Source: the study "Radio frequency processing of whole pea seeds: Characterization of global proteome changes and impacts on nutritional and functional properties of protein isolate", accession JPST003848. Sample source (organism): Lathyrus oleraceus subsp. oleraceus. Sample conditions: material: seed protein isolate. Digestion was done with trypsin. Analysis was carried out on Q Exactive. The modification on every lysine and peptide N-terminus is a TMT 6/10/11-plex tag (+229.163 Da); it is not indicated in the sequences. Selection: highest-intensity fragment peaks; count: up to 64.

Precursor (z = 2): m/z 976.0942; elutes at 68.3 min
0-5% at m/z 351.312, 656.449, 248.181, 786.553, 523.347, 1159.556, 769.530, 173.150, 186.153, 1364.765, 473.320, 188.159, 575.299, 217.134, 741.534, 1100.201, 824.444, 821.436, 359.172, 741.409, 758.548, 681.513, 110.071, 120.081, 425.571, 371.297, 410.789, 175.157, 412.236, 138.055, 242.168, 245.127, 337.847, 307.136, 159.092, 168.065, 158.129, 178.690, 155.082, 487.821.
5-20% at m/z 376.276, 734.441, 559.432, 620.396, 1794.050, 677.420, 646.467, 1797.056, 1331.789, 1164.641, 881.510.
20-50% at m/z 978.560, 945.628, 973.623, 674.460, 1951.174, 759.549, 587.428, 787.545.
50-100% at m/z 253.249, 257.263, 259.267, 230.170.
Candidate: KSLWPFGGPFK
Assignment confidence: confident, 99%
Error: +2.0 ppm
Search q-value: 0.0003
Observed mass: 1950.174 Da
Residues whose order the peaks leave open: none
Ion assignments:
120.081 → immonium F
159.092 → immonium W
230.170 → cleaved tag
359.172 → internal PFGG
376.276 → y1
523.347 → y2
559.432 → a1
587.428 → b1
620.396 → y3
646.467 → a2
656.449 → b2-H2O
674.460 → b2
677.420 → y4
734.441 → y5
759.549 → a3
769.530 → b3-H2O
787.545 → b3
881.510 → y6
945.628 → a4
973.623 → b4
978.560 → y7
1164.641 → y8
1331.789 → b8
1364.765 → y10
1951.174 → prec